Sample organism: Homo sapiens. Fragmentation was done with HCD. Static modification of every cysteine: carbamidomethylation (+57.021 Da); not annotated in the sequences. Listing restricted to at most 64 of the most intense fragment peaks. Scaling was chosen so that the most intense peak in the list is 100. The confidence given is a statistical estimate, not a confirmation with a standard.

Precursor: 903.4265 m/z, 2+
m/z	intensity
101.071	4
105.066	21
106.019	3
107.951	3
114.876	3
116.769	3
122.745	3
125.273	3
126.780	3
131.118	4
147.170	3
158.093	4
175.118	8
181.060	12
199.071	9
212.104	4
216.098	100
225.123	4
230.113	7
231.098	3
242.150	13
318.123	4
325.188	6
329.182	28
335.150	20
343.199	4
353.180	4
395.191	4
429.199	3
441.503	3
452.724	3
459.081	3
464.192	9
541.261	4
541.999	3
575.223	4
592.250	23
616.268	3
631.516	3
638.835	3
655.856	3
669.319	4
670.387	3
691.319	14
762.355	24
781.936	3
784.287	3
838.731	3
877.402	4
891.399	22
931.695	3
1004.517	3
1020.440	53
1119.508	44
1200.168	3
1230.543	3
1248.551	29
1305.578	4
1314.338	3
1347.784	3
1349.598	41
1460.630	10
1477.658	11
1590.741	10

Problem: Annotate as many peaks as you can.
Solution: y1 (175.118), y2 (335.150), y3 (464.192), y4 (592.250), y5 (691.319), y6 (762.355), y7 (891.399), y8 (1020.440), y9 (1119.508), y10 (1248.551), y11 (1349.598), y12 (1477.658), y13 (1590.741), b2 (216.098), b3 (329.182), y1-NH3 (158.093), y2-NH3 (318.123), y4-NH3 (575.223), y10-H2O (1230.543), y10-NH3²⁺ (616.268), y12-NH3 (1460.630), b2-NH3 (199.071), b5-NH3 (541.261), b6-H2O (669.319), internal-QT-H2O (212.104), internal-QT (230.113), internal-TE (231.098), internal-QL (242.150), internal-LQT-H2O (325.188), internal-LQT (343.199), internal-VEEA (429.199), imm. Q (101.071)

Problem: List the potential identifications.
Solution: SQLQTEVEEAVQECR [0.99]

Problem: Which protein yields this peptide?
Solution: Myosin-7 (MYH7, P12883), residues 1735 to 1749.